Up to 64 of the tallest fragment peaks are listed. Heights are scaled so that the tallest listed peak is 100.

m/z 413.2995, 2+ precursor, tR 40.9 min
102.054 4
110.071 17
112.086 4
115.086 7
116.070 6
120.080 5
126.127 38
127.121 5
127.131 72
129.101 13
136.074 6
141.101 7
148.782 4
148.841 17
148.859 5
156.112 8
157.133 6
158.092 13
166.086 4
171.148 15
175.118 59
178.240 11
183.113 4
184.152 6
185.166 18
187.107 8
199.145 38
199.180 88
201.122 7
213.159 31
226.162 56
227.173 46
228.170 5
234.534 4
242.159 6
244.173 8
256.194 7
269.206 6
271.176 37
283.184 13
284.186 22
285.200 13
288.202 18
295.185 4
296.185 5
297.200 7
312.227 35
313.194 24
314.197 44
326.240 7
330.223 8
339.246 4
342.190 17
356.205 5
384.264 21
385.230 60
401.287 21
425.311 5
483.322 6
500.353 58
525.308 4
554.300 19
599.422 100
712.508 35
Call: ILVVLLR, probability 50% or LLVVLLR, probability 50%
The sequence fits with Ile and with Leu.
Neutral mass: 824.584 Da
Annotation, taking the likeliest candidate:
102.054 4 unassigned
110.071 17 unassigned
112.086 4 imm(R-NH3)
115.086 7 unassigned
116.070 6 unassigned
120.080 5 unassigned
126.127 38 unassigned
127.121 5 unassigned
127.131 72 unassigned
129.101 13 unassigned
136.074 6 unassigned
141.101 7 unassigned
148.782 4 unassigned
148.841 17 unassigned
148.859 5 unassigned
156.112 8 unassigned
157.133 6 unassigned
158.092 13 y1-NH3+
166.086 4 unassigned
171.148 15 int VV-CO
175.118 59 y1+
178.240 11 unassigned
183.113 4 unassigned
184.152 6 unassigned
185.166 18 int LV-CO
187.107 8 unassigned
199.145 38 int VV
199.180 88 a2+
201.122 7 unassigned
213.159 31 int LV
226.162 56 unassigned
227.173 46 b2+
228.170 5 unassigned
234.534 4 unassigned
242.159 6 unassigned
244.173 8 unassigned
256.194 7 unassigned
269.206 6 unassigned
271.176 37 y2-NH3+
283.184 13 unassigned
284.186 22 unassigned
285.200 13 unassigned
288.202 18 y2+
295.185 4 unassigned
296.185 5 unassigned
297.200 7 unassigned
312.227 35 int LVV
313.194 24 unassigned
314.197 44 unassigned
326.240 7 b3+
330.223 8 unassigned
339.246 4 unassigned
342.190 17 unassigned
356.205 5 unassigned
384.264 21 unassigned
385.230 60 unassigned
401.287 21 y3+
425.311 5 b4+
483.322 6 y4-NH3+
500.353 58 y4+
525.308 4 unassigned
554.300 19 unassigned
599.422 100 y5+
712.508 35 y6+

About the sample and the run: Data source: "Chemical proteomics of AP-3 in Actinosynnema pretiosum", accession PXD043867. The sample analysed here came from Actinosynnema pretiosum. Experimental condition: strain: ATCC 31280; material: mycelium cell lysate; genotype: wild type; extract: photoaffinity probe pull-down, streptavidin enrichment; tmt mix: dead-YNE control probe (126) and QG-YNE AP-3 probe (127). Digestion enzyme: trypsin. Mass spectrometer Orbitrap Fusion Lumos, fragmentation HCD.